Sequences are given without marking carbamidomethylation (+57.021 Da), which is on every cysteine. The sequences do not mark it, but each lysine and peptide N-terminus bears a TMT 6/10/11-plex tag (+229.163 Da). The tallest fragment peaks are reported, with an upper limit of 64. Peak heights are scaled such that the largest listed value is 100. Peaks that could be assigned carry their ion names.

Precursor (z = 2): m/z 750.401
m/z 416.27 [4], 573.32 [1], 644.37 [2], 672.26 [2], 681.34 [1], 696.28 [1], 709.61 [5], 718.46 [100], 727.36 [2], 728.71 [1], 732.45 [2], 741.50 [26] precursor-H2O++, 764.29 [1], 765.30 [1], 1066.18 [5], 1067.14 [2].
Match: TNQVM[+15.9949]SSMK
Estimated confidence: 85%
Mods: oxidation on M5
Molecular formula: C56[13C]8H112N14[15N]2O20S2
Monoisotopic mass: 1498.7889 Da
Share of listed intensity explained: 17%
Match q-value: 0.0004
Source protein: RUN and FYVE domain-containing protein 1 (RUFY1, Q96T51)
Precursor neutral mass: 1498.787 Da
Order not fixed by the main ion series: T1-K9

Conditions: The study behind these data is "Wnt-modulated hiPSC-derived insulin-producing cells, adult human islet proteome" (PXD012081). Sample organism: Homo sapiens. Recorded for this sample: run type: fraction series; material: hiPSC-derived pancreatic endocrine cells and adult pancreatic islets (mixed in TMT pool); extract: basic pH reversed-phase peptide fraction. The proteins were cleaved with trypsin. Setup: Orbitrap Fusion, CID. Fragment m/z values are accurate only to about 0.5.